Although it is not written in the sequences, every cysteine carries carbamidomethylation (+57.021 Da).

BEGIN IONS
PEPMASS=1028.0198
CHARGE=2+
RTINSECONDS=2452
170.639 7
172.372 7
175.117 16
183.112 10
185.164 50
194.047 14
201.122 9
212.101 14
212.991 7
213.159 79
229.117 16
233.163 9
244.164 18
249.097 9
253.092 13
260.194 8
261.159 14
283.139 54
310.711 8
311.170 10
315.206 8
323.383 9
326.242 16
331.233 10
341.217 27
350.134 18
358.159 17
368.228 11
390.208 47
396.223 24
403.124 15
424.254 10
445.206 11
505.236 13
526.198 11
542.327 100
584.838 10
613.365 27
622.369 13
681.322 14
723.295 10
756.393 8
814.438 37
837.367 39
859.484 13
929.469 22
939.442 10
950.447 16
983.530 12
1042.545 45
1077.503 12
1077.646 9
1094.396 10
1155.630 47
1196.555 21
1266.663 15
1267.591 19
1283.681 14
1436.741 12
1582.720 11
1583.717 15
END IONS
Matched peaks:
185.164  a2
213.159  b2
260.194  y2
283.139  int(APN)
326.242  b3
331.233  y3
350.134  int(FSD)
396.223  int(PNAI)
542.327  y5
613.365  y6
859.484  b8
1196.555  y10
1267.591  y11
1582.720  y14
1583.717  y14 M+1
Proposed peptides:
#1 IVIFSDLAEQM(+31.99)YAPNAIK - 90%
Modified residues: dioxidation on M11
Chemical formula: C93H147N21O29S
Cleavages seen: 9 of 17
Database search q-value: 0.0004
From protein: Two component transcriptional regulator, LuxR family (Fjoh_1791, A5FJ00)
Taxon: Flavobacterium johnsoniae
Observed mass: 2054.025 Da
Order not shown by the fragments: I1-V2, S5-L7, E9-Y12, P14-N15, I17-K18

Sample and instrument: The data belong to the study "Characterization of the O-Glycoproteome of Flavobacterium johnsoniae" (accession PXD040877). The sample is from Flavobacterium johnsoniae UW101. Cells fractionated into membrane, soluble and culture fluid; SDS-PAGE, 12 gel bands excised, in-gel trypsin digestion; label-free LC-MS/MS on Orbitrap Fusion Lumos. The sample: strain: UW101; material: soluble fraction; extract: SDS-PAGE gel bands, trypsin digest. Protein digestion was performed with trypsin. Acquired on Orbitrap Fusion Lumos.